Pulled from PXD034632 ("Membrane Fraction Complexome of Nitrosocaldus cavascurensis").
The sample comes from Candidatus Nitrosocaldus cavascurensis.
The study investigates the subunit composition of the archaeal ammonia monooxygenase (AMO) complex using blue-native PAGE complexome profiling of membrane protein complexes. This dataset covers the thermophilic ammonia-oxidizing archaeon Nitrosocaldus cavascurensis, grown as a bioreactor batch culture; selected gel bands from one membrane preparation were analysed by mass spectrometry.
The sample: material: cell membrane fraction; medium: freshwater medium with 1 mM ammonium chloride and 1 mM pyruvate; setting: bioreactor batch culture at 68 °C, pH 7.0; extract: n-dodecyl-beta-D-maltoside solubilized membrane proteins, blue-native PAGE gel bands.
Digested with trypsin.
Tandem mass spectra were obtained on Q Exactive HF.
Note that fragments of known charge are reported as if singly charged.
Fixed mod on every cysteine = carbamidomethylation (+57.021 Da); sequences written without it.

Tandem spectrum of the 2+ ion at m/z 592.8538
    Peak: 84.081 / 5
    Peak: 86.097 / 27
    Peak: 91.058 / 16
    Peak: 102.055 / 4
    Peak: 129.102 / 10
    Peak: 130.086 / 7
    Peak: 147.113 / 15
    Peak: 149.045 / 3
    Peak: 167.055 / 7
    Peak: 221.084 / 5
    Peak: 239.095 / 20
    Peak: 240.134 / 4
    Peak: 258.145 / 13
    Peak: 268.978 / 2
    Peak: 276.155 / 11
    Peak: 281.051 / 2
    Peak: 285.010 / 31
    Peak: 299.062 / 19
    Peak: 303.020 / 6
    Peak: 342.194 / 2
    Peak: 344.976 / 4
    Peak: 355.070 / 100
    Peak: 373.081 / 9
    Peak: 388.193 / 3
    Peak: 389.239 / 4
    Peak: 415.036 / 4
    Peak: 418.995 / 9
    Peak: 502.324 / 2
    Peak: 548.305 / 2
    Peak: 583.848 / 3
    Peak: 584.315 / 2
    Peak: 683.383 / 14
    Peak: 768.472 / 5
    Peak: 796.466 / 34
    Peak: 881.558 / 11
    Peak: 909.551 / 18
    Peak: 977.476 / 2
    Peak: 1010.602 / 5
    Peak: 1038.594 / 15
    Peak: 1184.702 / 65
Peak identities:
84.08 Imm-K-NH3
86.10 Imm-L/I
102.06 Imm-E
129.10 y1-H2O
130.09 y1-NH3
147.11 y1
258.15 y2-H2O
276.16 y2
342.19 b7^2
388.19 b4
389.24 y3
502.32 y4
583.85 precursor-H2O^2
584.32 b6
683.38 b7
768.47 a8
796.47 b8
881.56 a9
909.55 b9
1010.60 a10
1038.59 b10
1184.70 precursor
Possible peptides:
1. GSSRPVVLIEK: confident
Precursor error: +0.5 ppm
Intensity explained: 53%
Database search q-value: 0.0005
Protein match: Calcineurin-like phosphoesterase domain-containing protein (NCAV_1594, A0A2K5ASY1)
Protein positions: 429-439
Taxon: Candidatus Nitrosocaldus
Observed mass: 1183.693 Da
Stretches of unproven order: G1-R4, P5-V6